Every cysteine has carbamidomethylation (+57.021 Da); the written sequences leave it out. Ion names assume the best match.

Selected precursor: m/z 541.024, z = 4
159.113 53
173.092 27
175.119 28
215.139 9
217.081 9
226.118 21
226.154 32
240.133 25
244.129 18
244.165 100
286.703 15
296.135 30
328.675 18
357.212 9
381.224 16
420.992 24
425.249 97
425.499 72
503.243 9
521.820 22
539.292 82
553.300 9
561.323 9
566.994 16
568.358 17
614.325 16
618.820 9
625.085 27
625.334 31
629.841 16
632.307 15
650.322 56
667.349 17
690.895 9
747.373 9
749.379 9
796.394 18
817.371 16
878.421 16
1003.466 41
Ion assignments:
244.17	y2 +PK
381.22	y3 +H
539.29	y5 +GT
667.35	y6 +Q
796.39	y7 +E
173.09	b2 +AT
503.24	b5 +DKS
650.32	b6 +F
749.38	b7 +V
878.42	b8 +E
553.30	b10++ +KV
618.82	b11++ +M
747.37	b13++ +QE
226.15	y2-H2O
632.31	b6-H2O
296.14	GTH internal
357.21	VEK internal
Matches:
1) ATDKSFVEKVMQEQGTHPK via the M+1 peak	very likely
Modifications: none
Intensity explained: 43%
From protein: Myosin-9 (MYH9, P35579)
Location: 537-555
Protein's organism: Homo sapiens
Precursor neutral mass: 2160.067 Da (M+1 peak)

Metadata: The sample analysed here came from Homo sapiens. Experimental condition: clinical group: rheumatoid arthritis; material: CD4+ T cells; method: LC-MS/MS Q Exactive. The enzyme used for digestion was trypsin. Fragmentation: HCD.